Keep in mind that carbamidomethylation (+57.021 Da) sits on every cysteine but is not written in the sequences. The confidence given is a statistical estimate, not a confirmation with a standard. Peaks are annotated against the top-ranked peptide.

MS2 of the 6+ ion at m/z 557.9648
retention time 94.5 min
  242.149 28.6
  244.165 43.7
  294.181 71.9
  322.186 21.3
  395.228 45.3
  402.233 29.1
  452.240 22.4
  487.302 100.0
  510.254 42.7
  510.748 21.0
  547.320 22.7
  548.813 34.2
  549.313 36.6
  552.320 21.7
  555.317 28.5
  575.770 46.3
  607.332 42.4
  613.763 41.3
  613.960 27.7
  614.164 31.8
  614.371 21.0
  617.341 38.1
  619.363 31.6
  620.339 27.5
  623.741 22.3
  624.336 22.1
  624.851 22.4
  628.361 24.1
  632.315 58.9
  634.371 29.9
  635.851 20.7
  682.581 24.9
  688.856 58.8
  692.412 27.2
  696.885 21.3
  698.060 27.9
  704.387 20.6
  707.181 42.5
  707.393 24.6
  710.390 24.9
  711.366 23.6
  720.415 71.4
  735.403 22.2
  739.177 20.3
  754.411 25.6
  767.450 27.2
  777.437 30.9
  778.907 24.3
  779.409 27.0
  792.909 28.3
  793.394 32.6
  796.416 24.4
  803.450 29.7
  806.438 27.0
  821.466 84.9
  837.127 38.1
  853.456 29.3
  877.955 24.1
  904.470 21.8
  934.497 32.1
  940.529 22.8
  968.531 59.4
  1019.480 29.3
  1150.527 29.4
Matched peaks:
y2	244.165
y9++	510.254
b11++	548.813
b11++ iso1	549.313
y10++	575.770
y11++	632.315
y12++	688.856
y8	904.470
b18++	934.497
y9	1019.480
y10	1150.527
Possible sequences: {"LGLGTAYIHGIKHATGNYVIIMDADLSHHPK": "highly likely, 90%"}
Calculated monoisotopic mass: 3341.7343 Da; Precursor mass error: +3.2 ppm; Protein: Dolichol-phosphate mannosyltransferase subunit 1 (Dpm1, O70152); Protein positions: 96-126; Protein's organism: Mus musculus; Precursor neutral mass: 3341.745 Da

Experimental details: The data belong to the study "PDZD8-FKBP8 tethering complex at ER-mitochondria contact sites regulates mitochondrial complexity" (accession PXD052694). The sample analysed here came from Mus musculus. The protein sample was treated with trypsin for digestion. Analysis was carried out on Q Exactive.